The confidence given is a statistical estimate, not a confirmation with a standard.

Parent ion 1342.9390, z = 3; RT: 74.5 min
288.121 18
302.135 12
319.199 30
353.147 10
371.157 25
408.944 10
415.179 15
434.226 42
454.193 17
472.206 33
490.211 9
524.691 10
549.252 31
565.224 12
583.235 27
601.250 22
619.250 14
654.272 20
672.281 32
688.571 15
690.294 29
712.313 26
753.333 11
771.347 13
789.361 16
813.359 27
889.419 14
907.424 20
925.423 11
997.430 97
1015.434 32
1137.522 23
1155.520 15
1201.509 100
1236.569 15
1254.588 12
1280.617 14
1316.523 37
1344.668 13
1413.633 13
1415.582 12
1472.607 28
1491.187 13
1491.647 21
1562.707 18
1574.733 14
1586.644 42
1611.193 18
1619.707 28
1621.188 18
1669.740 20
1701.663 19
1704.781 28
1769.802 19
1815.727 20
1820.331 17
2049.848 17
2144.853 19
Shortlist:
#1 GETTTEAVDAATAEKVFKQYANDNGVDGEW[Oxidation]TYDDATK - 0.75
Ions assigned: 319.20 -> y3 +ATK; 434.23 -> y4 +D; 549.25 -> y5 +D; 712.31 -> y6 +Y; 813.36 -> y7 +T; 1015.43 -> y8 +W[Oxidation]; 1201.51 -> y10 +GE; 601.25 -> y10++; 1316.52 -> y11 +D; 1415.58 -> y12 +V; 1472.61 -> y13 +G; 1586.64 -> y14 +N; 1701.66 -> y15 +D; 1815.73 -> y16 +N; 2049.85 -> y18 +YA; 1491.19 -> y26++; 1619.71 -> y29++ +DAA; 1704.78 -> y31++ +AV; 288.12 -> b3 +GET; 490.21 -> b5 +TT; 619.25 -> b6 +E; 690.29 -> b7 +A; 789.36 -> b8 +V; 1574.73 -> b16; 1413.63 -> b27++; 997.43 -> y8-H2O; 1611.19 -> y29-NH3++; 371.16 -> b4-H2O; 472.21 -> b5-H2O; 672.28 -> b7-H2O; 771.35 -> b8-H2O; 302.14 -> int(TEA); 415.18 -> int(EAVD)

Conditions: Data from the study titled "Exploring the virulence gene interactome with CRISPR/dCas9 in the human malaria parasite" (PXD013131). The sample was sourced from Plasmodium falciparum 3D7. Sample details: strain: 3D7. Proteolysis: trypsin. For these measurements the instrument was Q Exactive HF-X and fragmentation was done by HCD.